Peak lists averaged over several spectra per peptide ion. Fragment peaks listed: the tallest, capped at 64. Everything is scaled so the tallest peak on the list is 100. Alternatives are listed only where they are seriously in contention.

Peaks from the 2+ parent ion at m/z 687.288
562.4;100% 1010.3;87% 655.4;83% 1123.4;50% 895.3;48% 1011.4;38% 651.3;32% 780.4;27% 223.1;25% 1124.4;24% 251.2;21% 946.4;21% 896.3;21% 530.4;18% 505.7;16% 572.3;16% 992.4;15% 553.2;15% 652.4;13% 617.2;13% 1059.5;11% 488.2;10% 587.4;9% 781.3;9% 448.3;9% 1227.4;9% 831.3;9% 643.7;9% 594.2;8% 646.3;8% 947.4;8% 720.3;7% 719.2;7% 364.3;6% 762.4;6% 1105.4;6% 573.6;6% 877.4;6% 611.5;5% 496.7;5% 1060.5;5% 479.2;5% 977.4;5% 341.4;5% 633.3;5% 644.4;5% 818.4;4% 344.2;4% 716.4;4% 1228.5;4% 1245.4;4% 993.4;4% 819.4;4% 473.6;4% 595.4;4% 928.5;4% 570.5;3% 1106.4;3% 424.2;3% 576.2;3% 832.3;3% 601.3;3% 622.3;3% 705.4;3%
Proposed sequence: SYIDDEYM(ox)GHK, probability 99%
Modifications: oxidation on M8; Molecular formula: C59H84N14O22S; Share of listed intensity explained: 68%; Bonds covered: 8 of 10; Protein match: Bifunctional glutathionylspermidine synthetase/amidase (gss, P0AES0); Position in protein: 46-56; Organism: Escherichia coli; Stretches of unproven order: M8-H10
Fragment assignments: y4 = 488.2, y5 +Y = 651.3, y6 +E = 780.4, y7 +D = 895.3, y7++ = 448.3, y8 +D = 1010.3, y8++ = 505.7, y9 +I = 1123.4, y9++ = 562.4, y10++ +Y = 643.7, b2 +SY = 251.2, b3 +I = 364.3, b4 +D = 479.2, b5 +D = 594.2, b10 = 1227.4, y5-H2O = 633.3, y6-H2O = 762.4, y7-H2O = 877.4, y8-H2O = 992.4, y8-H2O++ = 496.7, y9-H2O = 1105.4, y9-H2O++ = 553.2, b5-H2O = 576.2, a2 = 223.1, y5 iso1 = 652.4, y6 iso1 = 781.3, y7 iso1 = 896.3, y8 iso1 = 1011.4, y9 iso1 = 1124.4, b10 iso1 = 1228.5

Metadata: Sample source (organism): Escherichia coli. Acquired with CID fragmentation. The fragment scans are low resolution (about ±0.5 m/z).